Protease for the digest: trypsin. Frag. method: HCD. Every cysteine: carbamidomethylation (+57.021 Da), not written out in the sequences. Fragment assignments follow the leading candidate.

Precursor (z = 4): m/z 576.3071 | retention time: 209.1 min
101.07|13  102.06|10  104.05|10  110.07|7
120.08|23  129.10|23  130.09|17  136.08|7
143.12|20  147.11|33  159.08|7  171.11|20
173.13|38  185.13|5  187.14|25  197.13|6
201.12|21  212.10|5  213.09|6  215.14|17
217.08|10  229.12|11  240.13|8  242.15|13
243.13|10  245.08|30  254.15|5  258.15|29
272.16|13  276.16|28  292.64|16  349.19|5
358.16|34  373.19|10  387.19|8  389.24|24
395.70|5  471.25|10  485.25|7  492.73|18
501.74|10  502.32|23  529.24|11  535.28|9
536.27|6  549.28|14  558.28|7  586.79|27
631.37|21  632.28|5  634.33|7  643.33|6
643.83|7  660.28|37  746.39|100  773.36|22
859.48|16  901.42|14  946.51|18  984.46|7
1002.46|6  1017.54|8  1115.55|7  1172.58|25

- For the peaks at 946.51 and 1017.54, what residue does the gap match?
  It works out to 71.03, which fits alanine (A) (residue mass 71.04).

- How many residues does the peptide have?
  Peptide length = 20 residues.

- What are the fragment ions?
  101.07: imm Q, 102.06: imm E, 104.05: imm M, 129.10: y1-H2O, 130.09: y1-NH3, 143.12: int. LG-CO, 147.11: y1, 159.08: int. AS, 171.11: int. LG, 173.13: int. SI-CO, 185.13: int. LA, 187.14: int. TL-CO, 197.13: int. TL-H2O, 201.12: int. SI, 215.14: int. TL, 217.08: int. DE-CO, 229.12: int. ID, 242.15: int. LQ, 243.13: int. EL, 245.08: int. DE, 254.15: int. TLG-H2O, 258.15: y2-H2O, 272.16: int. TLG, 276.16: y2, 358.16: int. IDE, 387.19: b6^2, 389.24: y3, 471.25: int. IDEL, 492.73: b8-H2O^2, 501.74: b8^2, 502.32: y4, 529.24: b4, 549.28: b9-H2O^2, 558.28: b9^2, 586.79: b10^2, 631.37: y5, 634.33: b11-H2O^2, 660.28: b5, 746.39: y6, 773.36: b6, 859.48: y7, 901.42: b7, 946.51: y8, 984.46: b8-H2O, 1017.54: y9, 1115.55: b9, 1172.58: b10

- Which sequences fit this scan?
  DQREMLQTLGLASIDELIEK
Estimated confidence: 99%

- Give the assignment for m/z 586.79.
  m/z 586.79 is identified as b10^2, representing the first 10 residues (DQREMLQTLG), charge 2+.

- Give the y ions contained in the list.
  y1, y2, y3, y4, y5, y6, y7, y8 and y9.

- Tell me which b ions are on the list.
  b4, b5, b6, b7, b8, b9 and b10.

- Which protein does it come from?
  Glycine dehydrogenase (decarboxylating), mitochondrial (GLDC, P23378), residues 74 to 93.